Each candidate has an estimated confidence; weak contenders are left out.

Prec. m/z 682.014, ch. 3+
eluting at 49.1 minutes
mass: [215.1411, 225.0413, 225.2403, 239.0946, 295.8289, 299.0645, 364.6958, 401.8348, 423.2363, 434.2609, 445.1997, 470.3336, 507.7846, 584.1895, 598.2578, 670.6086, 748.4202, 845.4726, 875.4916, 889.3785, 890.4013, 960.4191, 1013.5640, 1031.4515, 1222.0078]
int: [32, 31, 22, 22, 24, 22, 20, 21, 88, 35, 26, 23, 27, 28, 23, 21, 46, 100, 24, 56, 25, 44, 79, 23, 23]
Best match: APPTAC[Carbamidomethyl]YAGAAPAPSQVK[Lactyl]SK, probability 40%; or another sequence or form, probability 60%
Measured neutral mass: 2043.020 Da
Peak labels: 434.26: y3; 748.42: y6; 845.47: y7; 423.24: y7 2+; 1013.56: y9; 598.26: b6; 889.38: b9; 960.42: b10; 1031.45: b11

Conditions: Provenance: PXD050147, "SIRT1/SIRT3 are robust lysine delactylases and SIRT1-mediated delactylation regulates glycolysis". Sampled organism(s): Homo sapiens. Protease for the digest: trypsin. Fragmentation was carried out by HCD, with Q Exactive HF as the instrument.